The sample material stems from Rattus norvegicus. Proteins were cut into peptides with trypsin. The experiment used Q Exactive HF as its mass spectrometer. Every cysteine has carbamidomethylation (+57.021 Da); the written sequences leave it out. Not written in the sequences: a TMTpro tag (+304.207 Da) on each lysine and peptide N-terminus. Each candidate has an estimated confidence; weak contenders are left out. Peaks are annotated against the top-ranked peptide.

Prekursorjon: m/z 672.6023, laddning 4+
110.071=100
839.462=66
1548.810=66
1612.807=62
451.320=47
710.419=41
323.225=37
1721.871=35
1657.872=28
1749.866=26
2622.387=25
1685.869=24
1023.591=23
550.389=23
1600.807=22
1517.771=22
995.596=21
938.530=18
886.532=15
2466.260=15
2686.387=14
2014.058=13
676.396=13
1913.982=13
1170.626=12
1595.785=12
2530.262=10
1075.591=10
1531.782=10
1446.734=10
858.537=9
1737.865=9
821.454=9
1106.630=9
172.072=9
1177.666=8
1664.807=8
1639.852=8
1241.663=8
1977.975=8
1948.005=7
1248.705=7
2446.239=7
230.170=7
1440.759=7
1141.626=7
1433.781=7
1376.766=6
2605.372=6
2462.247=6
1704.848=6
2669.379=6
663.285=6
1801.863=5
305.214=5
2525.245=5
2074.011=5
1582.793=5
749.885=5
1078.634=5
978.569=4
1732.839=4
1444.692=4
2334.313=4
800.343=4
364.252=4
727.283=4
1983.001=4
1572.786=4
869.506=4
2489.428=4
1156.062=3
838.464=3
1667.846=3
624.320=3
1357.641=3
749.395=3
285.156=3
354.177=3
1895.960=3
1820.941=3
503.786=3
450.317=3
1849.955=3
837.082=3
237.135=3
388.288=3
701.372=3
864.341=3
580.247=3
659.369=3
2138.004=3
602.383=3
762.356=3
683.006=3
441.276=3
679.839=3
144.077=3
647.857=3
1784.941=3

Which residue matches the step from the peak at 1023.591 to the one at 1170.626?
Observed difference: 147.035. Matching residue: methionine (M) with oxidation. Residue mass: 147.035.

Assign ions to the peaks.
- 451.32: y1+ +K
- 550.39: y2+ +V
- 710.42: y3+ +C
- 839.46: y4+ +E
- 938.53: y5+ +V
- 1075.59: y6+ +H
- 624.32: y8++ +GD
- 1446.73: y10+ +AQ
- 1517.77: y11+ +A
- 1664.81: y12+ +M[+15.9949]
- 1801.86: y13+ +H
- 676.40: b4+
- 886.53: b6+ +PL
- 1023.59: b7+ +H
- 1170.63: b8+ +M[+15.9949]
- 1241.66: b9+ +A
- 1440.76: b11+ +AQ
- 749.40: b12++ +G
- 1612.81: b13+ +D
- 1749.87: b14+ +H
- 1977.98: b16+ +VE
- 2138.00: b17+ +C
- 821.45: y4-H2O+
- 679.84: y9-NH3++
- 1600.81: y12-CH4SO+
- 1737.87: y13-CH4SO+
- 1948.01: y15-CH4SO+
- 659.37: b4-NH3+
- 869.51: b6-NH3+
- 503.79: b7-NH3++
- 1106.63: b8-CH4SO+
- 1177.67: b9-CH4SO+
- 1248.71: b10-CH4SO+
- 1376.77: b11-CH4SO+
- 1433.78: b12-CH4SO+
- 1548.81: b13-CH4SO+
- 1595.79: b13-NH3+
- 1685.87: b14-CH4SO+
- 1732.84: b14-NH3+
- 1784.94: b15-CH4SO+
- 1913.98: b16-CH4SO+
- 2074.01: b17-CH4SO+
- 858.54: a6+
- 995.60: a7+
- 1721.87: a14+
- 237.14: internal-HV
- 110.07: imm(H)
- 305.21: tag ion

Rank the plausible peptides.
NGLSPLHM[+15.9949]AAQGDHVECVK 99%

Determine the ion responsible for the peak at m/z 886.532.
What appears at m/z 886.532 is b6+, namely the first 6 residues (NGLSPL), charge 1+.

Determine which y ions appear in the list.
y1, y2, y3, y4, y5, y6, y8, y10, y11, y12 and y13.

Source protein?
Ankyrin 2 (Ank2, F1M5N3), residues 327 to 345 (not unique: other genes encoding it, 1).